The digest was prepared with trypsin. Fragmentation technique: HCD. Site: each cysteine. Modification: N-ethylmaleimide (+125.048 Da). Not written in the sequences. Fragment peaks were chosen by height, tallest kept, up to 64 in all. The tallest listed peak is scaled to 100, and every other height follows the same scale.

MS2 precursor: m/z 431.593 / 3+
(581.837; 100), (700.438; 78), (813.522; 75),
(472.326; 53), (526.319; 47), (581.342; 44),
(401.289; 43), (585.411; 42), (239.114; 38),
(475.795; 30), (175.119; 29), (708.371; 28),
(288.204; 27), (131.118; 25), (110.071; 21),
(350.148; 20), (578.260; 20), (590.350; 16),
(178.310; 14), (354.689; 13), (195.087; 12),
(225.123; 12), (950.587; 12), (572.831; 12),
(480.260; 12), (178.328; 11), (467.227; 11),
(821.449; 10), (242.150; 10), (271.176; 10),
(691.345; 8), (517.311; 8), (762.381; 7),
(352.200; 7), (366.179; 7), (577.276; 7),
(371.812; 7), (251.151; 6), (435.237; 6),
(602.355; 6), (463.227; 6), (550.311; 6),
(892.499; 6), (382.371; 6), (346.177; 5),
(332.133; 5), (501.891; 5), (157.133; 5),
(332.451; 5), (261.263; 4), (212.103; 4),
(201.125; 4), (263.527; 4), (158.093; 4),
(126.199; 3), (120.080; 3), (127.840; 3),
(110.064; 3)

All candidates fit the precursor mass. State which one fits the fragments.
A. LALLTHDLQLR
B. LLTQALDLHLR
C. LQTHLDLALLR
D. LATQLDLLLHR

It is C, LQTHLDLALLR. Number of matched b and y ions: 3 for A, 3 for B, 17 for C and 2 for D.

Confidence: secure, 99%
Labelled peaks: 175.119 = y1, 288.204 = y2, 401.289 = y3, 472.326 = y4, 585.411 = y5, 700.438 = y6, 813.522 = y7, 950.587 = y8, 475.795 = y8++, 526.319 = y9++, 590.350 = y10++, 242.150 = b2, 480.260 = b4, 708.371 = b6, 354.689 = b6++, 821.449 = b7, 892.499 = b8, 158.093 = y1-NH3, 271.176 = y2-NH3, 517.311 = y9-H2O++, 581.342 = y10-H2O++, 581.837 = y10-NH3++, 225.123 = b2-NH3, 691.345 = b6-NH3, 346.177 = b6-NH3++, 239.114 = int(TH), 251.151 = int(HL), 352.200 = int(THL), 366.179 = int(HLD), 467.227 = int(THLD), 110.071 = H immonium